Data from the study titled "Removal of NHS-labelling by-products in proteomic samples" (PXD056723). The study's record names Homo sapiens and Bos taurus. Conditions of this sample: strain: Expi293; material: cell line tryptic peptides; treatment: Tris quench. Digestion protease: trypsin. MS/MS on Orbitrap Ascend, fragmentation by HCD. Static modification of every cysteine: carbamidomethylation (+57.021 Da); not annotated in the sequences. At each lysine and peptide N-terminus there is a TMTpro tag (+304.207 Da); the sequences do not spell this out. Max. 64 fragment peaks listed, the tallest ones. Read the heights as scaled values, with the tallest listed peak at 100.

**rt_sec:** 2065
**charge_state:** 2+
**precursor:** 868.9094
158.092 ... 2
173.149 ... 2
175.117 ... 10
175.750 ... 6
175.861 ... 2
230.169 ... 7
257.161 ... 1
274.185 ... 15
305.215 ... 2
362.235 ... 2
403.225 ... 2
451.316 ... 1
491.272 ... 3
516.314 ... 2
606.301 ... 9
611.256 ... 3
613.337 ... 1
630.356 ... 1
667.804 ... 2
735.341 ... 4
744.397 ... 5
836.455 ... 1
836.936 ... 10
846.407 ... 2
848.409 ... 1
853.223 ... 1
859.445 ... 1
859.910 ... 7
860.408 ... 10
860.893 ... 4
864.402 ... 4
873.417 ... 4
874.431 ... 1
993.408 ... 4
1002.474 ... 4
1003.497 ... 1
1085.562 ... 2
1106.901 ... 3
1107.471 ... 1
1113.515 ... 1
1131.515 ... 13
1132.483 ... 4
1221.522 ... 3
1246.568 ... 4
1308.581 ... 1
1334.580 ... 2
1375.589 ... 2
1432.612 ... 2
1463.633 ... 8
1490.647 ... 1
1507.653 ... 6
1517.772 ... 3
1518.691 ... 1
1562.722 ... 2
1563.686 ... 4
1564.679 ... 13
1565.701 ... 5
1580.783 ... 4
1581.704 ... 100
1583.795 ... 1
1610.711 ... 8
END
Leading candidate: GEDEEENNLEVR [very strong]
PTMs: only the fixed ones
Elemental formula: C64[13C]7H114N18[15N]2O30
Theoretical neutral mass: 1735.8185 Da
Order taken from the database: none
Labelled peaks:
m/z 175.117: y1 +R
m/z 274.185: y2 +V
m/z 403.225: y3 +E
m/z 516.314: y4 +L
m/z 630.356: y5 +N
m/z 744.397: y6 +N
m/z 1002.474: y8 +EE
m/z 1131.515: y9 +E
m/z 1246.568: y10 +D
m/z 1375.589: y11 +E
m/z 362.235: b1 +G
m/z 491.272: b2 +E
m/z 606.301: b3 +D
m/z 735.341: b4 +E
m/z 864.402: b5 +E
m/z 993.408: b6 +E
m/z 1107.471: b7 +N
m/z 1221.522: b8 +N
m/z 1334.580: b9 +L
m/z 1463.633: b10 +E
m/z 1562.722: b11 +V
m/z 158.092: y1-NH3
m/z 257.161: y2-NH3
m/z 613.337: y5-NH3
m/z 1113.515: y9-H2O
m/z 859.910: p-H2O++
m/z 860.408: p-NH3++
m/z 305.215: cleaved tag